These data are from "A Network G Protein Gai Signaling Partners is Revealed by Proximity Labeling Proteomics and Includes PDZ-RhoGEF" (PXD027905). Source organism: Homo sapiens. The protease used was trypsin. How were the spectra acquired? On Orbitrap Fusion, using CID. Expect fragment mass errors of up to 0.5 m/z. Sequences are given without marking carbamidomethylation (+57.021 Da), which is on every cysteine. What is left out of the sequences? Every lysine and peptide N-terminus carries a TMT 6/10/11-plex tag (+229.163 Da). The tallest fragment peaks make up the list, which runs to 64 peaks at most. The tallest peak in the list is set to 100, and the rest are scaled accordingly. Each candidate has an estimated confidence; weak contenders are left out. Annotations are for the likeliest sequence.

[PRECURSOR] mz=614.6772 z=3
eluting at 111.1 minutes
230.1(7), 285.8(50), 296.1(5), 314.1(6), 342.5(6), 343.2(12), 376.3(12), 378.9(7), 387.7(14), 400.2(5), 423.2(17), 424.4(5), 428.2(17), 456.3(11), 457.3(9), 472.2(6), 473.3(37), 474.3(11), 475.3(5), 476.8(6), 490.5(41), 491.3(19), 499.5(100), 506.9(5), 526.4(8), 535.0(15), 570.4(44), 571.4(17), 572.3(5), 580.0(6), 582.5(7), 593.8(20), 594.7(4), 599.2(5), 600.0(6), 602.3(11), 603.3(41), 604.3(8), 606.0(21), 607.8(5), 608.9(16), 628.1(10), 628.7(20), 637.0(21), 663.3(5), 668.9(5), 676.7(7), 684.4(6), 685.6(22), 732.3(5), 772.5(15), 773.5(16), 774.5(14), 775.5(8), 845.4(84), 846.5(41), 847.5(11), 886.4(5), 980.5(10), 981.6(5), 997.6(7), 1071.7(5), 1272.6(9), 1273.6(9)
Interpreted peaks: {"y1+": 376.3, "y2+": 473.3, "y3+": 570.4, "y3++": 285.8, "y4+": 684.4, "y5++": 400.2, "y7+": 997.6, "y7++": 499.5, "y8++": 535.0, "b5++": 387.7, "b6+": 845.4, "b6++": 423.2, "b9++": 580.0, "b10+": 1272.6, "b10++": 637.0, "b11++": 685.6, "y2-NH3+": 456.3, "y7-NH3+": 980.5, "y7-H2O++": 490.5, "y9-H2O++": 582.5, "b10-H2O++": 628.1, "precursor-H2O+++": 608.9, "y2+ 13C": 474.3, "y3+ 13C": 571.4, "b6+ 13C": 846.5, "y7-NH3+ 13C": 981.6, "b10+ 13C": 1273.6}
Likeliest peptide: GSWTLAPTDNPPK (confidence 0.98)
Modified residues: only the fixed ones
Calculated mass: 1841.0089 Da
Share of listed intensity explained: 63%
Bonds covered: 7 of 12
Protein match: Docking protein 1 (DOK1, Q99704)
Location: 122-134
Organism: Homo sapiens